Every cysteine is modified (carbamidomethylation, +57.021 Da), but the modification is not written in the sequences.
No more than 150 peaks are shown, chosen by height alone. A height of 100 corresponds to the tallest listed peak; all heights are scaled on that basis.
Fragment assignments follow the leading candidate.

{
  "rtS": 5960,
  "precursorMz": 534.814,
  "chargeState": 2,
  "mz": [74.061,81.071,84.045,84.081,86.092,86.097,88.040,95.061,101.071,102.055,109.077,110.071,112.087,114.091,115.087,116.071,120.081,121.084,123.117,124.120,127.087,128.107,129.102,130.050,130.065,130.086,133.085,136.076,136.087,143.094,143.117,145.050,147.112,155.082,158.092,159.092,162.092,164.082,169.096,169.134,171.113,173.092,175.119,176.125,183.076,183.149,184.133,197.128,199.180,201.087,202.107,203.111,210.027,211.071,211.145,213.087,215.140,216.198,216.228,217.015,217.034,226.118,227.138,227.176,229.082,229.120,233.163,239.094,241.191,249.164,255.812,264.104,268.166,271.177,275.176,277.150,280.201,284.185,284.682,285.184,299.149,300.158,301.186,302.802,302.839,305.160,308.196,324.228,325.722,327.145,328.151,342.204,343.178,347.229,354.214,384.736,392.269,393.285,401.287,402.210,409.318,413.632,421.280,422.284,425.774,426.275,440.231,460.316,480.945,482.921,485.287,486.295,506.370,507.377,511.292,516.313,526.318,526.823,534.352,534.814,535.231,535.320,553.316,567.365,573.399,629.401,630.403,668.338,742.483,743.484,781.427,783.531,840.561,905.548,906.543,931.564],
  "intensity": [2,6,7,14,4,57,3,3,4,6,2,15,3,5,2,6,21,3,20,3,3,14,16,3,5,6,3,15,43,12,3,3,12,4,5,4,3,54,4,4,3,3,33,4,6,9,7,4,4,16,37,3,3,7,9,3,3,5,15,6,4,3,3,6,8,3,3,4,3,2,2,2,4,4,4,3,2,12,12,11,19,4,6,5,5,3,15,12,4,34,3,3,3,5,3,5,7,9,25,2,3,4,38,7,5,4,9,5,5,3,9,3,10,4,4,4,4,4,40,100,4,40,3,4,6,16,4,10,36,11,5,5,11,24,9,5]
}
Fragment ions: y1 +R (175.119) | y3 +LL (401.287) | y4 +D (516.313) | y5 +L (629.401) | y6 +I (742.483) | y7 +Y (905.548) | b1 +[+26.0157]-H (164.082) | b2 +Y (327.145) | b3 +I (440.231) | b4 +L (553.316) | b5 +D (668.338) | b6 +L (781.427) | y1-NH3 (158.092) | y2-NH3 (271.177) | a1 (136.087) | a2 (299.149) | precursor++ (534.814) | IL-CO internal (199.180) | IL internal (227.176) | LD internal (229.120) | ILD internal (342.204) | imm(L/I) (86.097) | imm(D) (88.040) | imm(H) (110.071) | imm(R-NH3) (112.087) | imm(Y) (136.076) | b2 isotope (328.151) | precursor++ isotope (535.320) | y5 isotope (630.403) | y6 isotope (743.484) | y7 isotope (906.543)
Possible peptides:
#1 [+26.0157]-HYILDLLR - 0.85
Modified residues: an acetaldehyde adduct on the N-terminus
Calculated monoisotopic mass: 1067.6128 Da
Intensity explained: 46%
Cleavages seen: 7 of 7
Source protein: Clustered mitochondria protein homolog (Cluh, Q5SW19)
Protein's organism: Mus musculus
Measured neutral mass: 1067.613 Da

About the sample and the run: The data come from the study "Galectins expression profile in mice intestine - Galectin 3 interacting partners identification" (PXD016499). The specimen is from Mus musculus. Recorded for this sample: strain: C57BL/6; material: jejunum enterocytes. Protease: trypsin. Fragmentation technique: HCD.